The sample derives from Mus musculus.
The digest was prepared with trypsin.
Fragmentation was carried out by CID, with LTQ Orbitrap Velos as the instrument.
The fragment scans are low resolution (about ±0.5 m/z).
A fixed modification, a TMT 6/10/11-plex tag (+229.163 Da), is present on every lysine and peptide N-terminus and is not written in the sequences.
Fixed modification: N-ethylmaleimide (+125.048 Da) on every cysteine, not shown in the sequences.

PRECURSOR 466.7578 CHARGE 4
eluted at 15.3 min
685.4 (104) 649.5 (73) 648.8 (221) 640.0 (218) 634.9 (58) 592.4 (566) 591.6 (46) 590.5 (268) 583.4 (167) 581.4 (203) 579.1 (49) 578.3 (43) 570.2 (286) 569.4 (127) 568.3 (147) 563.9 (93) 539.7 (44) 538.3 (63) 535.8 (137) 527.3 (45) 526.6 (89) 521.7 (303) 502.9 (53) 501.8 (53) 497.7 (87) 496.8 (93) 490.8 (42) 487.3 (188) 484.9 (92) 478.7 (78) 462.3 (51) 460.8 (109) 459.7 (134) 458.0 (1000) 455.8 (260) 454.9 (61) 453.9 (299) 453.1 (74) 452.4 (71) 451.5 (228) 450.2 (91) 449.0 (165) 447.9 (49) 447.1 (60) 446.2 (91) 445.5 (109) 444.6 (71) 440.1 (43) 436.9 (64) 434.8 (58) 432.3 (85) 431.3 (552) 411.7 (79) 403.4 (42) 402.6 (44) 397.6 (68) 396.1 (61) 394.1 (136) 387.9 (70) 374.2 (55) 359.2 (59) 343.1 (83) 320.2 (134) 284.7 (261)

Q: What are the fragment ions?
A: 374.2 (y3+ +AQR), 431.3 (y4+ +G), 568.3 (y5+ +H), 521.7 (y9++), 590.5 (y10++ +H), 359.2 (b1+ +E), 487.3 (b2+ +Q), 685.4 (b4+ +PT), 535.8 (b7++ +HTF), 592.4 (b8++ +L), 648.8 (b9++ +I), 432.3 (y4+ iso1)

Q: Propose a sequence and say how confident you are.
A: EQPTHTFLIHGAQR
Certainty: 99%

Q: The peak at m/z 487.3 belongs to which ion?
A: m/z 487.3 is b2+: the first 2 residues (EQ), charge 1+.

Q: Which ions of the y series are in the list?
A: y3, y4, y5, y9 and y10.

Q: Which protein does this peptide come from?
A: Long-chain fatty acid transport protein 3 (Slc27a3, O88561), residues 77 to 90 (not unique: other genes encoding it, 1).